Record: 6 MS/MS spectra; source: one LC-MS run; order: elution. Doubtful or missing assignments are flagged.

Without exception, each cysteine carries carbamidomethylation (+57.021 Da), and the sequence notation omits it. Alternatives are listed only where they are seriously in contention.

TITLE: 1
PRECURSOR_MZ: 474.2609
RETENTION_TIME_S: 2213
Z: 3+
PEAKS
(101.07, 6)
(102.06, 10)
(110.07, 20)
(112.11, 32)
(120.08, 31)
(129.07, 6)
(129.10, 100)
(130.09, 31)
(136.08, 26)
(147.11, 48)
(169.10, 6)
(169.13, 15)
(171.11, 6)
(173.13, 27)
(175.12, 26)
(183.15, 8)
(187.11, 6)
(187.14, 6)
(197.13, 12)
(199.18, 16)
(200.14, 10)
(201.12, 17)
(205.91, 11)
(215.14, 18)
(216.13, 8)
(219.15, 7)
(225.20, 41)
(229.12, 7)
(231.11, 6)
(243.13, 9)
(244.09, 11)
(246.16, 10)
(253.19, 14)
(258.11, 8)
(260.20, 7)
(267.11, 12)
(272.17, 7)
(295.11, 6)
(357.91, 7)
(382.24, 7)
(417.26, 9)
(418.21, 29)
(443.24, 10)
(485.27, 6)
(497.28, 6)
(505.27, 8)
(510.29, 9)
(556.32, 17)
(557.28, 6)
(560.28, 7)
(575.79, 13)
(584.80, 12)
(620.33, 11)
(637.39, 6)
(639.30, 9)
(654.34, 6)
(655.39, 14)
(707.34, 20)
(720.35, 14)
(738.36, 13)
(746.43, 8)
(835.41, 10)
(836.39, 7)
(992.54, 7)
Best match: (+26.02)-LLEQYKEESKK
Assignment confidence: 0.75
Observed mass: 1419.761 Da
Explained peaks:
101.07,immonium Q
102.06,immonium E
112.11,a1
129.10,y1-H2O
130.09,y1-NH3
136.08,immonium Y
147.11,y1
225.20,a2
253.19,b2
382.24,b3
510.29,b4
575.79,y9-H2O++
584.80,y9++
620.33,y5

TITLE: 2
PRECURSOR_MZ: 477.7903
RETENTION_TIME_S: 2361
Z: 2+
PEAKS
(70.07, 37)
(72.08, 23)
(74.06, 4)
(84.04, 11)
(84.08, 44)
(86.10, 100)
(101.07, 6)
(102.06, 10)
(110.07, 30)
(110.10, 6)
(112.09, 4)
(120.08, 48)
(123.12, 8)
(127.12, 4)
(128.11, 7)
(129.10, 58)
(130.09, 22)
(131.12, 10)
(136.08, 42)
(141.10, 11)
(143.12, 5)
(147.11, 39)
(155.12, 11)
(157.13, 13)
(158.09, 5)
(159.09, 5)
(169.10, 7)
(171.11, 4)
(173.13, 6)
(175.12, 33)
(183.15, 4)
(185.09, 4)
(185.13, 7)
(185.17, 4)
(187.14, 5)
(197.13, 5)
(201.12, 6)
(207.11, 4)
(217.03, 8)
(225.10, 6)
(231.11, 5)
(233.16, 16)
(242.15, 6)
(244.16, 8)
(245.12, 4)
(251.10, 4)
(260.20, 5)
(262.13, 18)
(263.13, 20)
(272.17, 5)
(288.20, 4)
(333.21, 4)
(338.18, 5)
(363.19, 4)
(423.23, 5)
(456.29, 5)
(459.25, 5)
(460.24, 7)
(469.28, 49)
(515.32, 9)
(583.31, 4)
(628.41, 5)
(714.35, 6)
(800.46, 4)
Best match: unassigned
Observed mass: 953.566 Da

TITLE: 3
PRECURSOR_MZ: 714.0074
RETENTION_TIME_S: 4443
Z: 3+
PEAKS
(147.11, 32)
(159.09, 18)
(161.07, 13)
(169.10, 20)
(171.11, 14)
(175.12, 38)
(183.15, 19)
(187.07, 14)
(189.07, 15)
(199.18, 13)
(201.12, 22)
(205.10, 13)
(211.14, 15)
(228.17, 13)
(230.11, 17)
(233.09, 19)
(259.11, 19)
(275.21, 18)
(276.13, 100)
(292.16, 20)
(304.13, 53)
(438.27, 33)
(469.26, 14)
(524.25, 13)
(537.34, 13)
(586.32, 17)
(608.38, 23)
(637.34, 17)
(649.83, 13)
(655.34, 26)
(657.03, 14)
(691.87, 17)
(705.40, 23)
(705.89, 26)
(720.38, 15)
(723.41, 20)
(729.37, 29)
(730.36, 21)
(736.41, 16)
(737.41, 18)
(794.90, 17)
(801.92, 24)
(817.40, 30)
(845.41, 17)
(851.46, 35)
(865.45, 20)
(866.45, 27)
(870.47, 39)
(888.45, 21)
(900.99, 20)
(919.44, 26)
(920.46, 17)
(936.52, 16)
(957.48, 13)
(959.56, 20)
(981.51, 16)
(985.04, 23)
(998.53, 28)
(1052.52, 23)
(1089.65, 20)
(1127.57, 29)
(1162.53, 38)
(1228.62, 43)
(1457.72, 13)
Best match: (+26.02)-NYFTMTQTEQFDAVYKK
Assignment confidence: 0.90
Error: +1.0 ppm | Explained intensity: 38% | Bonds covered: 14 of 16 | Protein match: Sulfotransferase 1B1 (Sult1b1, Q9QWG7) | Residues: 267-283 | Taxon: Mus musculus | Observed mass: 2139.000 Da
Explained peaks:
147.11,y1
275.21,y2
276.13,a2
304.13,b2
438.27,y3
537.34,y4
608.38,y5
705.40,y6-H2O
723.41,y6
729.37,y12++
794.90,y13++
845.41,y14++
870.47,y7
981.51,y8-NH3
998.53,y8
1127.57,y9
1228.62,y10
1457.72,y12

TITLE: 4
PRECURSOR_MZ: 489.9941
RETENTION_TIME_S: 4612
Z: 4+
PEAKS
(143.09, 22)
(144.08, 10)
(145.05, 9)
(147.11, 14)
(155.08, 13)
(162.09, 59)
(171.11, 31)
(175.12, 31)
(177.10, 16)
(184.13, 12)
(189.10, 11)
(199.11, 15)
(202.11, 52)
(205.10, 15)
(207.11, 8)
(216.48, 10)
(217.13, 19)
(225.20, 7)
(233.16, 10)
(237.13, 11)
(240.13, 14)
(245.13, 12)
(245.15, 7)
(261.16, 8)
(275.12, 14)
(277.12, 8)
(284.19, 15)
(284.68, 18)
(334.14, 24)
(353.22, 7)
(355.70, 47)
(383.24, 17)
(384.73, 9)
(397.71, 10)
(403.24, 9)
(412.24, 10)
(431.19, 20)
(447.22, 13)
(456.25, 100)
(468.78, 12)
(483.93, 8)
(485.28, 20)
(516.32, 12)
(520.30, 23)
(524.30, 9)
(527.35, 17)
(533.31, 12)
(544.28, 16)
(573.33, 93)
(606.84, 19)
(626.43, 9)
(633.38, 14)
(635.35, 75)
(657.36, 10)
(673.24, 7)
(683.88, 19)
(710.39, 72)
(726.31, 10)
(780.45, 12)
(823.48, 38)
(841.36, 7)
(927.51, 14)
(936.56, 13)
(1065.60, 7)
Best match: (+42.01)-FCADHPFLFFIHHVK
Assignment confidence: 0.40
Observed mass: 1955.947 Da
Explained peaks:
147.11,y1
162.09,a1
383.24,y3
520.30,y4
633.38,y5
673.24,b5
780.45,y6
927.51,y7

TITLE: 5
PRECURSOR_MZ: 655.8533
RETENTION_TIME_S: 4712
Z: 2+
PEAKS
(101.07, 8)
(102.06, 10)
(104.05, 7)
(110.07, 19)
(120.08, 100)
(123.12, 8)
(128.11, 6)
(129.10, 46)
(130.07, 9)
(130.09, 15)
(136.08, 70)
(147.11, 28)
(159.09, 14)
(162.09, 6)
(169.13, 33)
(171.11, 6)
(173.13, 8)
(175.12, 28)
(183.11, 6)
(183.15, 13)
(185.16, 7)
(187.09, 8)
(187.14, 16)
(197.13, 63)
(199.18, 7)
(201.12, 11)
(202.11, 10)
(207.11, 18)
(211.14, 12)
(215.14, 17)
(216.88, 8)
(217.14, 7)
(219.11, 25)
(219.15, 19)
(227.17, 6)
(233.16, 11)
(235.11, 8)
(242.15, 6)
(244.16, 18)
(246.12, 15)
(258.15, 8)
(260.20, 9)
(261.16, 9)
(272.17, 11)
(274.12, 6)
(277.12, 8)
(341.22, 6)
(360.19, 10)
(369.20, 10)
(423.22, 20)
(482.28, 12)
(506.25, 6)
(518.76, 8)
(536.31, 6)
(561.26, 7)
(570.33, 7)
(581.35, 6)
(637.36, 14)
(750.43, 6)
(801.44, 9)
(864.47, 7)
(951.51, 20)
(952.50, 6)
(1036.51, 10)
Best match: (+26.02)-LGYSNITIFEK
Assignment confidence: 0.85
Error: +0.2 ppm | Explained intensity: 55% | Bonds covered: 8 of 10 | Protein match: Dihydropyrimidine dehydrogenase [NADP(+)] (Dpyd, Q8CHR6) | Residues: 209-219 | Taxon: Mus musculus | Observed mass: 1309.692 Da
Explained peaks:
102.06,immonium E
120.08,immonium F
129.10,y1-H2O
130.09,y1-NH3
136.08,immonium Y
147.11,y1
169.13,a2
187.14,internal IT-CO
197.13,b2
215.14,internal IT
233.16,internal IF-CO
258.15,y2-H2O
261.16,internal IF
277.12,internal FE
360.19,b3
423.22,y3
536.31,y4
561.26,b5
637.36,y5
750.43,y6
864.47,y7
951.51,y8

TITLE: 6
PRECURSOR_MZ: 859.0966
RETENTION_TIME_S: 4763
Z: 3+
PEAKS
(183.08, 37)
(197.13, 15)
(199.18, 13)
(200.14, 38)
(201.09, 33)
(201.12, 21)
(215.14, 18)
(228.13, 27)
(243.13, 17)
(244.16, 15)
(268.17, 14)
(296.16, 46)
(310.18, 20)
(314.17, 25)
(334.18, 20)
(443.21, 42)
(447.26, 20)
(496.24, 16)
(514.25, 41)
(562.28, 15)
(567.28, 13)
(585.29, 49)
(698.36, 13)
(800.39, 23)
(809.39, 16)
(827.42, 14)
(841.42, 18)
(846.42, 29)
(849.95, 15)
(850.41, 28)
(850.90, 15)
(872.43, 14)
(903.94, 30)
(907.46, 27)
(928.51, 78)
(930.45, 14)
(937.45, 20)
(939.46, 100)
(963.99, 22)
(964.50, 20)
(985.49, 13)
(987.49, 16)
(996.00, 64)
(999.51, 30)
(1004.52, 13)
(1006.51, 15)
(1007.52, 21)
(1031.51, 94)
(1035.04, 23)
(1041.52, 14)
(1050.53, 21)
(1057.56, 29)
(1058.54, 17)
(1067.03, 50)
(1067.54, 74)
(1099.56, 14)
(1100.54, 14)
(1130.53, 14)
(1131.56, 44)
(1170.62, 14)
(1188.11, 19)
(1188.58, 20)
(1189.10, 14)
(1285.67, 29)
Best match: (+42.01)-ASLEAAIADAEQRGEM(+15.99)AIKDAQTK
Assignment confidence: 0.35
Observed mass: 2574.268 Da
Explained peaks:
183.08,b2-H2O
201.09,b2
201.12,internal SL
215.14,internal LE-CO
243.13,internal LE
296.16,b3-H2O
314.17,b3
443.21,b4
447.26,y4
496.24,b5-H2O
514.25,b5
562.28,y5
567.28,b6-H2O
585.29,b6
846.42,y15++
903.94,y16++
907.46,y17-CH4SO++
930.45,y17-H2O++
939.46,y17++
987.49,y18-NH3++
996.00,y18++
999.51,y19-CH4SO++
1031.51,y19++
1035.04,y20-CH4SO++
1067.03,y20++
1067.54,y20++ isotope
1099.56,y21-CH4SO++
1100.54,b21++
1131.56,y21++
1188.11,y22++

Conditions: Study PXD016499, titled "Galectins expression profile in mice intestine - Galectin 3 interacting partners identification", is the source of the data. The sample derives from Mus musculus. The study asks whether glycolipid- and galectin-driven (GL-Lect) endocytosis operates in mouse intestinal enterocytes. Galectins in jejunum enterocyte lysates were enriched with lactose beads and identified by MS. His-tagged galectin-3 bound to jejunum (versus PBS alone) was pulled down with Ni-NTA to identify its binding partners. Conditions of this sample: strain: C57BL/6; material: jejunum enterocytes. The digest was prepared with trypsin. Fragmentation used: HCD.